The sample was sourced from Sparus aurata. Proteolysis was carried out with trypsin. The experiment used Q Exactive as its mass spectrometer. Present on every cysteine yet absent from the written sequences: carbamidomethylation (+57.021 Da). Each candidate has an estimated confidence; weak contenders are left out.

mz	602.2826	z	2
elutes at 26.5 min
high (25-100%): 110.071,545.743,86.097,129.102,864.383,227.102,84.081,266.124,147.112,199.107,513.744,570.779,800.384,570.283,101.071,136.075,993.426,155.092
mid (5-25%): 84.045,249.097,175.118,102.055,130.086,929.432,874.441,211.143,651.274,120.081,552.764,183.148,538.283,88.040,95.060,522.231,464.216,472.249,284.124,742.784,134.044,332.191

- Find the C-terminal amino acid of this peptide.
  Arginine, written R.

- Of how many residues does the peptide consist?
  The peptide is 11 residues long.

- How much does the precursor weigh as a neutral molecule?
  1202.551 Da = 2 × (m/z − 1.00728).

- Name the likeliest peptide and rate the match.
  IPEGGVEEM[Oxidation]AR [90%]

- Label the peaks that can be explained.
  545.743 = y10++; 86.097 = immonium L/I; 864.383 = y8; 513.744 = y10-CH4SO++; 570.779 = parent-CH4SO++ M+1; 800.384 = y8-CH4SO; 570.283 = parent-CH4SO++; 993.426 = y9; 84.045 = immonium E-H2O; 175.118 = y1; 102.055 = immonium E; 929.432 = y9-CH4SO; 211.143 = b2; 651.274 = y5; 183.148 = a2; 522.231 = y4; 284.124 = int(PEG)